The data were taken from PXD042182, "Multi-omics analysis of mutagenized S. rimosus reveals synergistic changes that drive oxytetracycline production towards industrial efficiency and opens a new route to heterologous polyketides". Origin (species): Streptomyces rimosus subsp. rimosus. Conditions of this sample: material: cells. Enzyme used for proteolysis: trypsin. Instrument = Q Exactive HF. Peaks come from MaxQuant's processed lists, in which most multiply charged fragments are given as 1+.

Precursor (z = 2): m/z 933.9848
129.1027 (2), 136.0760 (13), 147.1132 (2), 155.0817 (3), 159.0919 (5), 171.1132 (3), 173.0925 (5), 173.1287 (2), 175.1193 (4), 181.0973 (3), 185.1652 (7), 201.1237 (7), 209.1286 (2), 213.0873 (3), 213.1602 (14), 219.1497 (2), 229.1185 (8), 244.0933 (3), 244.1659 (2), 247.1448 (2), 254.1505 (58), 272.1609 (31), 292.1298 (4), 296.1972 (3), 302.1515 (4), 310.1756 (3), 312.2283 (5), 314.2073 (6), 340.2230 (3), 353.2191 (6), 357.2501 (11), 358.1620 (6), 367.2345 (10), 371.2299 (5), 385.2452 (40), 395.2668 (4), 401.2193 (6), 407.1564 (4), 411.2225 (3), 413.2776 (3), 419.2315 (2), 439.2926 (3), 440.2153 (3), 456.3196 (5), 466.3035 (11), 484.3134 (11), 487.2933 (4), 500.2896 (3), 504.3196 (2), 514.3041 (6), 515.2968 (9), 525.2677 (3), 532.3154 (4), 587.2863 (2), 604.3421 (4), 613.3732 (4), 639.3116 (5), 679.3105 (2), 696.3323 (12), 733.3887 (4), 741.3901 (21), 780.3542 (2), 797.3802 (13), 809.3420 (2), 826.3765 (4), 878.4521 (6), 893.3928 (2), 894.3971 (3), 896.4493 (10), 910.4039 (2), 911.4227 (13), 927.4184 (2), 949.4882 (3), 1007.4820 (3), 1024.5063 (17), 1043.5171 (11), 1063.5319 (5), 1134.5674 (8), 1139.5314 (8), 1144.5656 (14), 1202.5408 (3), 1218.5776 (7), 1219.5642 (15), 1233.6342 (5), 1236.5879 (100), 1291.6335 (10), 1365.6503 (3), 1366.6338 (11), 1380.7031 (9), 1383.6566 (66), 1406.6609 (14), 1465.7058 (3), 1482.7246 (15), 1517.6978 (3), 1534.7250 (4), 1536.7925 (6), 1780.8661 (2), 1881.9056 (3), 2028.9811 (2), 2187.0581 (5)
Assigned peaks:
147.1132: y1
310.1756: y2
411.2225: y3
525.2677: y4
639.3116: y5
696.3323: y6
797.3802: y7
911.4227: y8
1024.5063: y9
1139.5314: y10
1236.5879: y11
1383.6566: y12
1482.7246: y13
173.0925: b2
272.1609: b3
385.2452: b4
484.3134: b5
129.1027: y1-H2O
679.3105: y6-NH3
780.3542: y7-NH3
894.3971: y8-NH3
1007.4820: y9-NH3
1218.5776: y11-H2O
1219.5642: y11-NH3
1365.6503: y12-H2O
1366.6338: y12-NH3
1465.7058: y13-NH3
155.0817: b2-H2O
254.1505: b3-H2O
367.2345: b4-H2O
466.3035: b5-H2O
613.3732: b6-H2O
244.1659: a3
357.2501: a4
456.3196: a5
173.1287: int. TV-CO
185.1652: int. VL-CO
201.1237: int. TV
213.0873: int. PD
213.1602: int. VL
219.1497: int. VF-CO
229.1185: int. DL
247.1448: int. VF
296.1972: int. TVL-H2O
312.2283: int. VLV
314.2073: int. TVL
413.2776: int. TVLV
440.2153: int. PDLN
136.0760: Imm-Y
Top hit: ATVLVFPDLNTGNNTYK - 99%
Mods: none; Chemical formula: C84H131N21O27; Calculated monoisotopic mass: 1865.9523 Da; Error: +1.5 ppm; Intensity explained: 69%; Bonds covered: 15 of 16; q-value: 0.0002; From protein: Phosphate acetyltransferase (pta, A0ABY3YY03); Protein positions: 625-641; Precursor neutral mass: 1865.955 Da; Residues whose order the peaks leave open: A1-T2